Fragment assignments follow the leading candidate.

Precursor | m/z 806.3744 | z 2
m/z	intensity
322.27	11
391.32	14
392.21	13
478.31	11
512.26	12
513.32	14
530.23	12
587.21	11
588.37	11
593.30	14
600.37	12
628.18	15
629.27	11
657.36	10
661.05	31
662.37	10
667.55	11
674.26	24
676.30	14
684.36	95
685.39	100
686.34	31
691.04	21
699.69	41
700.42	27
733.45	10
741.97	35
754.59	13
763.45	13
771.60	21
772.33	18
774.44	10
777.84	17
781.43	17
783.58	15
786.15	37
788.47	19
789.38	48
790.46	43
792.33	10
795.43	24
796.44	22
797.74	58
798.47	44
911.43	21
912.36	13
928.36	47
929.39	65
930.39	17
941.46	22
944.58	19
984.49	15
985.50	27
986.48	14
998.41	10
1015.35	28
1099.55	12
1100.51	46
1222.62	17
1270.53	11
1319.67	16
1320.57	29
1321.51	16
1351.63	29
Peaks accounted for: 391.32: y3 +EDK, 587.21: y5 +PV, 684.36: y6 +P, 984.49: y9 +GDQ, 1099.55: y10 +D, 699.69: y13++ +QGL, 513.32: b5, 628.18: b6 +D, 685.39: b7 +G, 928.36: b9 +DQ, 795.43: y7-NH3, 911.43: b9-NH3, 600.37: a6, 797.74: prec-H2O++, 686.34: b7 M+1, 912.36: b9-NH3 M+1
Best match: VDQGLDGDQPPVEDK - firm
Mods: none; Elemental formula: C67H106N18O28; Monoisotopic mass: 1610.7424 Da; Protein's organism: Magallana gigas

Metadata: Sampled organism(s): Magallana gigas. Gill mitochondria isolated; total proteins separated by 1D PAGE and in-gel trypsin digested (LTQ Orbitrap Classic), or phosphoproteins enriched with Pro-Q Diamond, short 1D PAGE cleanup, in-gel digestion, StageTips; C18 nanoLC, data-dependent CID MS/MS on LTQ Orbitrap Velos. Experimental condition: material: gill mitochondria; extract: phosphoprotein-enriched mitochondrial proteins. For digestion, trypsin was used. Fragment tolerance: 0.5 m/z.